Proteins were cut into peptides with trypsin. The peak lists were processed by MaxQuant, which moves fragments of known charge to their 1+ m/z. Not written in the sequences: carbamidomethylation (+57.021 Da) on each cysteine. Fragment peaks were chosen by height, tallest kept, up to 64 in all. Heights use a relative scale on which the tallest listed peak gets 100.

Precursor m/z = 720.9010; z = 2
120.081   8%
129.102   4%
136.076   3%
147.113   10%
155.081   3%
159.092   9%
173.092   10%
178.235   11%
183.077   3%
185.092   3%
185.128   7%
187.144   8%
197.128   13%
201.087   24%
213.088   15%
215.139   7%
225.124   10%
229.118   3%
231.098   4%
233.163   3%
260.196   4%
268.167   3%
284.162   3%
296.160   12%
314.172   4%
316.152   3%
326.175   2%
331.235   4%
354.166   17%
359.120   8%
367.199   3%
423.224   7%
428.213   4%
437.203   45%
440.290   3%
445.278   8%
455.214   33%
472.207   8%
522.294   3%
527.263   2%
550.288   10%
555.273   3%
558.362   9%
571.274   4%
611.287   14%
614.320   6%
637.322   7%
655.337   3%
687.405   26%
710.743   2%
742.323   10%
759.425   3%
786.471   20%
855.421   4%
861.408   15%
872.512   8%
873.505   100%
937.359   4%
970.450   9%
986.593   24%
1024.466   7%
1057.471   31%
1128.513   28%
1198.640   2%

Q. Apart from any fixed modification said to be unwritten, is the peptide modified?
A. Yes, namely cyclisation to pyroglutamate on the N-terminus.

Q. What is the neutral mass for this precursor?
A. Result 1439.787 Da; calc: (m/z − 1.00728) × 2.

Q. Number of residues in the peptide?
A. The peptide has 13 residues.

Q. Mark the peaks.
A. y1 = 147.11; y2 = 260.20; y3 = 331.24; y4 = 445.28; y5 = 558.36; y6 = 687.41; y7 = 786.47; y8 = 873.51; y9 = 986.59; b2 = 225.12; b3 = 354.17; b4 = 455.21; b6 = 655.34; y1-H2O = 129.10; b4-H2O = 437.20; b5-H2O = 550.29; b6-H2O = 637.32; a2 = 197.13; a3 = 326.18; int(AL) = 185.13; int(TL-CO) = 187.14; int(ET-H2O) = 213.09; int(TL) = 215.14; int(VE) = 229.12; int(ET) = 231.10; int(SVE) = 316.15; int(ELNA) = 428.21

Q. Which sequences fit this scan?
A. (pyro)-QIETLSVELNALK 0.99